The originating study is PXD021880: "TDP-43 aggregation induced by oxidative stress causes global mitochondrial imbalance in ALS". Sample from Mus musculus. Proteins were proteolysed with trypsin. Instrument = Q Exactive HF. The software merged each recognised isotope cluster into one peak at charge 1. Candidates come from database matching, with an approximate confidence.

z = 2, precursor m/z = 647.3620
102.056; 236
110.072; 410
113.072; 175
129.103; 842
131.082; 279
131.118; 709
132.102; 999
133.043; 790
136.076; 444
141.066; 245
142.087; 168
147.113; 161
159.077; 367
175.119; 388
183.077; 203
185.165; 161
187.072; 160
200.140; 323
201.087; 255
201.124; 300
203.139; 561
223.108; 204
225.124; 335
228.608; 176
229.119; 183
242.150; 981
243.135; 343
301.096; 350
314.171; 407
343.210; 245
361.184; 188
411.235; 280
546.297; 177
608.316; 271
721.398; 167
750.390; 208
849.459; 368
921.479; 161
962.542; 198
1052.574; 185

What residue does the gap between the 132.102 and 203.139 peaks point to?
The spacing of 71.037 matches alanine (A), whose residue mass is 71.037.

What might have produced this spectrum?
LQNKEHVIEAL
Certainty: 0.99

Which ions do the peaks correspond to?
132.10  y1 +L
203.14  y2 +A
1052.57  y9
242.15  b2 +LQ
750.39  b6
849.46  b7 +V
962.54  b8 +I
546.30  b9++ +E
314.17  y3-H2O
225.12  b2-NH3
102.06  imm(E)
110.07  imm(H)

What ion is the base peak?
The signal at m/z 132.102 corresponds to y1, namely the last residue (L), charge 1+.

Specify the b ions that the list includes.
b2, b6, b7, b8 and b9.